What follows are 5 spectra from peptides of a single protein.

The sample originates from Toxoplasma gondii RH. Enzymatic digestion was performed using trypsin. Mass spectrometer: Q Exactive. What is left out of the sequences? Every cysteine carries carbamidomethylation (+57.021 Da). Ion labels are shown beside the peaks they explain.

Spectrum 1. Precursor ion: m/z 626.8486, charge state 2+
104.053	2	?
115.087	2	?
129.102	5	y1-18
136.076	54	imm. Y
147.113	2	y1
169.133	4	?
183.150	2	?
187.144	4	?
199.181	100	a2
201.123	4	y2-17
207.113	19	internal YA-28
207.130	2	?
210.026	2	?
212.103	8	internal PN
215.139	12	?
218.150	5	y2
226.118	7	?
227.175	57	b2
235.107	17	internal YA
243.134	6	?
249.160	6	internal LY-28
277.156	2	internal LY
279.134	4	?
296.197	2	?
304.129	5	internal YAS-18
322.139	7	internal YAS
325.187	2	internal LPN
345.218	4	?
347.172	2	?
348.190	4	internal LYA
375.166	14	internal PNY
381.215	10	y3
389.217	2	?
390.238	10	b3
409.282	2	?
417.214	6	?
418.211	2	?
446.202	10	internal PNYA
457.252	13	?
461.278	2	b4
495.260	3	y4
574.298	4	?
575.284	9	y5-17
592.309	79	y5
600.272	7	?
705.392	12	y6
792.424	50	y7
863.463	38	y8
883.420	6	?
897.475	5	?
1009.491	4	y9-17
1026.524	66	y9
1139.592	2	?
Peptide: LLYASLPNYAK (prob. 99%)

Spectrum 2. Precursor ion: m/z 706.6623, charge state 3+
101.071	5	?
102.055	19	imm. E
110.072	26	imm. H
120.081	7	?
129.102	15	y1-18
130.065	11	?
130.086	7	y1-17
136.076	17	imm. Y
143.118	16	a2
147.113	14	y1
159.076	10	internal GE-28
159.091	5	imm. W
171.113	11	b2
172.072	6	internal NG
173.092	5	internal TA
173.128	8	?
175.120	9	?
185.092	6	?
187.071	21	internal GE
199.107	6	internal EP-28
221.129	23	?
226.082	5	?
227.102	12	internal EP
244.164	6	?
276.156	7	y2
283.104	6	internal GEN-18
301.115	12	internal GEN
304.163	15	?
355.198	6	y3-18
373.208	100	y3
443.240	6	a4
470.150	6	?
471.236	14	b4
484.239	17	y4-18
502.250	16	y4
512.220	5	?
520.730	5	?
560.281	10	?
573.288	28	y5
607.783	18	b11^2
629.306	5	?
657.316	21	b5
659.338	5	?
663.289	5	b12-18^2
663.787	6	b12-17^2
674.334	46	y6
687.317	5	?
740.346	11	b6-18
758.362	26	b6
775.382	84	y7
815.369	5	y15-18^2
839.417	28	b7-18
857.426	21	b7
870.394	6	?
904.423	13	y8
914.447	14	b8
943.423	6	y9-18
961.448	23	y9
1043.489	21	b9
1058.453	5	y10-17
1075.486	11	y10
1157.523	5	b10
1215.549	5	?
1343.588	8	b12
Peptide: AVYHWTVGENGETTAEPEK (prob. 99%)

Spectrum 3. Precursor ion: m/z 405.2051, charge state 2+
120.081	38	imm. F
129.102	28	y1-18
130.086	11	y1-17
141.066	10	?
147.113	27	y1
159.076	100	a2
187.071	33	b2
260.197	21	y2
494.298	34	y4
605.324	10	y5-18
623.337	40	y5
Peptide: DAESFLK (prob. 99%)

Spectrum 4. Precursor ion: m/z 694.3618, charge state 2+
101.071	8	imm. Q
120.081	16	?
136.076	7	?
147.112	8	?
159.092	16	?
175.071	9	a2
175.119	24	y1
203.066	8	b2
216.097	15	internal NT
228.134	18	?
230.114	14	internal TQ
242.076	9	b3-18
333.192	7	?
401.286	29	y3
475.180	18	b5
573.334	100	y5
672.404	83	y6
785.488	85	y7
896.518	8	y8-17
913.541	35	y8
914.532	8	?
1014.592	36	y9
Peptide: DSGNTQLVGDLLR (prob. 99%)

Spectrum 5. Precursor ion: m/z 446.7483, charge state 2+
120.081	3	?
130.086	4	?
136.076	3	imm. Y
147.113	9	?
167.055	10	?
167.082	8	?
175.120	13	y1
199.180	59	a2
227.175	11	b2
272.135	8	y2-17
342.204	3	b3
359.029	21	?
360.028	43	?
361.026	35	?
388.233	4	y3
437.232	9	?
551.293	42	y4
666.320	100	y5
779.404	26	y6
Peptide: IIDYVNR (prob. 99%)

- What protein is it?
  Clathrin heavy chain (BN1205_084360, B9PTE8).